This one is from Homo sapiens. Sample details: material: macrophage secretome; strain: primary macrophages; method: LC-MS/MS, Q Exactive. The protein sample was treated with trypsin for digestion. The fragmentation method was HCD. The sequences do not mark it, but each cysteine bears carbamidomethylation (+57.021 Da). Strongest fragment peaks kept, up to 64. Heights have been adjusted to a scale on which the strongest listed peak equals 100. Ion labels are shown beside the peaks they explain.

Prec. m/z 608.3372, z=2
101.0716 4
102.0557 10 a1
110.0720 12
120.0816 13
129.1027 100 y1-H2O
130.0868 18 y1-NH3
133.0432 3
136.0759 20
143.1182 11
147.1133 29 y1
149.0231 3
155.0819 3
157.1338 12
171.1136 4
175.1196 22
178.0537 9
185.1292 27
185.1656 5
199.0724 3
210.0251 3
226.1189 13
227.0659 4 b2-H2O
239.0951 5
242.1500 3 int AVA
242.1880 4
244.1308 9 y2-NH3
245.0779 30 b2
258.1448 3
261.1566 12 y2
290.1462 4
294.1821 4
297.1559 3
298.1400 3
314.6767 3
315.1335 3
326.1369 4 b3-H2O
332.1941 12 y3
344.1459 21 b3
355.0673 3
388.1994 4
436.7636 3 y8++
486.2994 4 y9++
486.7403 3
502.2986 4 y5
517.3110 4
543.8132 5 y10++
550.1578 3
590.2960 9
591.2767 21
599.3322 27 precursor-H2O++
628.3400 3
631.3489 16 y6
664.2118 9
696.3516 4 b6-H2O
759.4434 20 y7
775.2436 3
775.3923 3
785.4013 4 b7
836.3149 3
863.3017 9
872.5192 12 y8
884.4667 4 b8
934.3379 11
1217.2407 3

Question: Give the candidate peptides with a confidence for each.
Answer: EDVLKEAVANK [0.99]

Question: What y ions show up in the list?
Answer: y1, y2, y3, y5, y6, y7, y8, y9 and y10.